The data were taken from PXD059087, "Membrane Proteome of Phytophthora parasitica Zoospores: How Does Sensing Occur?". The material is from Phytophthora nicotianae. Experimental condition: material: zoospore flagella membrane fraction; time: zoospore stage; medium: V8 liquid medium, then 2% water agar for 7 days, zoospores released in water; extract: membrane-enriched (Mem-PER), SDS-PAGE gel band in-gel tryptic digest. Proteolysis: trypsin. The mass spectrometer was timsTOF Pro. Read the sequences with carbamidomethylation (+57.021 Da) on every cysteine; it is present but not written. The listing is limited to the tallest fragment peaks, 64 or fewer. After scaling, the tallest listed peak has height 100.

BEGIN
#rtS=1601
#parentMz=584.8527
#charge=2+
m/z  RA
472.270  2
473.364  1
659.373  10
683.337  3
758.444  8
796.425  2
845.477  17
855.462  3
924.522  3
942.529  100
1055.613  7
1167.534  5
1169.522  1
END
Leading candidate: ILPSVGNEVLK
Posterior probability: 99%
Formula: C53H93N13O16
Calculated monoisotopic mass: 1167.6863 Da
Precursor error: +3.9 ppm
Explained intensity: 89%
Bonds covered: 5 of 10
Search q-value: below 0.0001
Protein match: Prohibitin (AM587_10017771, W2L9X5)
Location: 118-128
Neutral mass: 1167.691 Da
Order not fixed by the main ion series: G6-K11
Fragment matches: 659.373 -> y(6), 758.444 -> y(7), 845.477 -> y(8), 942.529 -> y(9), 1055.613 -> y(10), 924.522 -> y(9)-H2O